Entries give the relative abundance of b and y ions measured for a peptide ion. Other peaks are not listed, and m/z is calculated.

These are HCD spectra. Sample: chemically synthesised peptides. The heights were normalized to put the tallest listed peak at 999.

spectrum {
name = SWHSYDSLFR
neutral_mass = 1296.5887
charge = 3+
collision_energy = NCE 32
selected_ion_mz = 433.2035
质荷比 | 相对强度 | 归属
--- | --- | ---
175.119 | 280 | y1
218.139 | 20 | y3++
274.119 | 30 | b2
322.187 | 999 | y2
388.654 | 30 | b6++
411.178 | 210 | b3
435.271 | 350 | y3
498.210 | 110 | b4
512.746 | 40 | y8++
522.303 | 500 | y4
637.330 | 230 | y5
661.273 | 30 | b5
776.300 | 80 | b6
800.394 | 30 | y6
863.332 | 40 | b7
887.426 | 90 | y7
}

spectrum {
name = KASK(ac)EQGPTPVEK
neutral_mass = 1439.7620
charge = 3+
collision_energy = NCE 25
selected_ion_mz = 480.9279
质荷比 | 相对强度 | 归属
--- | --- | ---
147.113 | 110 | y1
200.139 | 80 | b2
229.142 | 30 | b4++
236.642 | 120 | y4++
276.155 | 100 | y2
287.171 | 60 | b3
293.663 | 280 | b5++
335.692 | 599 | y6++
357.693 | 380 | b6++
364.203 | 240 | y7++
375.224 | 30 | y3
386.203 | 539 | b7++
428.232 | 90 | y8++
434.730 | 20 | b8++
457.277 | 330 | b4
472.277 | 799 | y4
485.254 | 80 | b9++
492.753 | 10 | y9++
573.324 | 190 | y5
586.320 | 549 | b5
621.322 | 30 | y11++
647.836 | 40 | b12++
670.377 | 979 | y6
714.378 | 210 | b6
727.398 | 999 | y7
771.400 | 260 | b7
855.457 | 50 | y8
969.500 | 50 | b9
}

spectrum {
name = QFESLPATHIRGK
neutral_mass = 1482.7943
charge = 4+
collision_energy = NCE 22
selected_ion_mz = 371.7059
质荷比 | 相对强度 | 归属
--- | --- | ---
147.113 | 20 | y1
276.134 | 20 | b2
293.843 | 410 | y8+++
305.693 | 20 | y5++
356.217 | 90 | y6++
360.235 | 10 | y3
391.735 | 130 | y7++
405.177 | 40 | b3
440.262 | 999 | y8++
452.586 | 160 | y12+++
473.319 | 40 | y4
492.209 | 190 | b4
605.293 | 10 | b5
610.378 | 40 | y5
711.426 | 50 | y6
782.463 | 30 | y7
}

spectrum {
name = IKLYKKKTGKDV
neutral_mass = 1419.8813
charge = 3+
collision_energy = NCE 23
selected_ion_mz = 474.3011
质荷比 | 相对强度 | 归属
--- | --- | ---
242.186 | 118 | b2
533.816 | 118 | y9++
590.358 | 999 | y10++
654.406 | 294 | y11++
}

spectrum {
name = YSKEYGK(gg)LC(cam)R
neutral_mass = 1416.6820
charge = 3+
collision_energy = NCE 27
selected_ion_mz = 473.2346
质荷比 | 相对强度 | 归属
--- | --- | ---
175.119 | 130 | y1
251.103 | 70 | b2
335.150 | 200 | y2
336.155 | 40 | b5++
345.689 | 70 | y4++
374.200 | 40 | y5++
448.234 | 539 | y3
455.732 | 70 | y6++
485.735 | 60 | b7++
508.240 | 70 | b4
542.277 | 40 | b8++
584.301 | 380 | y8++
627.817 | 999 | y9++
671.304 | 70 | b5
728.325 | 40 | b6
747.393 | 100 | y5
910.456 | 120 | y6
970.463 | 50 | b7
1039.499 | 170 | y7
}

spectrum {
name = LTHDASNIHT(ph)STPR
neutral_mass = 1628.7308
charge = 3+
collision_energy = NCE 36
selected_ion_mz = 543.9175
质荷比 | 相对强度 | 归属
--- | --- | ---
175.119 | 509 | y1
215.139 | 150 | b2
272.172 | 739 | y2
352.198 | 210 | b3
373.219 | 220 | y3
389.666 | 410 | y6++
460.251 | 999 | y4
467.225 | 210 | b4
538.262 | 210 | b5
639.777 | 320 | y11++
641.265 | 100 | y5
739.337 | 559 | b7
778.324 | 180 | y6
852.421 | 180 | b8
891.408 | 120 | y7
}

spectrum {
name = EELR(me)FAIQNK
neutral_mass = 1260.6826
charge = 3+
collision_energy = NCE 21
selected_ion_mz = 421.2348
质荷比 | 相对强度 | 归属
--- | --- | ---
147.113 | 10 | y1
251.653 | 80 | y4++
259.092 | 20 | b2
261.156 | 100 | y2
287.171 | 10 | y5++
360.706 | 20 | y6++
389.214 | 180 | y3
437.245 | 10 | b7++
445.764 | 400 | y7++
502.298 | 999 | y4
566.827 | 50 | y9++
573.336 | 140 | y5
720.404 | 70 | y6
}

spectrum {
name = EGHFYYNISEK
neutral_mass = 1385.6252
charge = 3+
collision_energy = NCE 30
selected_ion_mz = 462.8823
质荷比 | 相对强度 | 归属
--- | --- | ---
147.113 | 333 | y1
276.155 | 158 | y2
324.130 | 140 | b3
363.187 | 999 | y3
471.199 | 193 | b4
476.271 | 386 | y4
590.314 | 386 | y5
634.262 | 263 | b5
753.378 | 70 | y6
797.325 | 158 | b6
911.368 | 140 | b7
}

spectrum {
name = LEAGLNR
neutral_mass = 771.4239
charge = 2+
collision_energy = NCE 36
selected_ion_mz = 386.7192
质荷比 | 相对强度 | 归属
--- | --- | ---
175.119 | 310 | y1
243.134 | 210 | b2
289.162 | 120 | y2
402.246 | 50 | y3
459.267 | 290 | y4
530.305 | 999 | y5
659.347 | 330 | y6
}

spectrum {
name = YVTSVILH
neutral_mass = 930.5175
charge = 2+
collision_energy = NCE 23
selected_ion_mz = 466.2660
质荷比 | 相对强度 | 归属
--- | --- | ---
156.077 | 80 | y1
263.139 | 370 | b2
269.161 | 80 | y2
335.200 | 30 | y6++
364.187 | 40 | b3
382.245 | 50 | y3
481.313 | 40 | y4
568.345 | 110 | y5
669.393 | 999 | y6
768.461 | 70 | y7
}

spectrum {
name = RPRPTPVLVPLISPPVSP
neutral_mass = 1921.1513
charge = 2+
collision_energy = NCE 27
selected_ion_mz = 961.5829
质荷比 | 相对强度 | 归属
--- | --- | ---
254.161 | 290 | b2
410.262 | 80 | b3
496.277 | 919 | y5
583.309 | 110 | y6
613.890 | 70 | b11++
670.432 | 120 | b12++
713.948 | 260 | b13++
762.475 | 80 | b14++
860.535 | 490 | b16++
904.051 | 999 | b17++
906.529 | 160 | y9
1016.636 | 80 | b9
1339.857 | 80 | b12
1669.005 | 140 | y16
}

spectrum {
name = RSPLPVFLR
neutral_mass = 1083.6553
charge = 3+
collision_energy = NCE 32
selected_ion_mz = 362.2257
质荷比 | 相对强度 | 归属
--- | --- | ---
171.100 | 10 | b3++
175.119 | 420 | y1
244.140 | 999 | b2
288.203 | 120 | y2
316.200 | 70 | y5++
341.193 | 70 | b3
435.271 | 609 | y3
454.277 | 929 | b4
534.340 | 400 | y4
631.393 | 599 | y5
650.398 | 20 | b6
}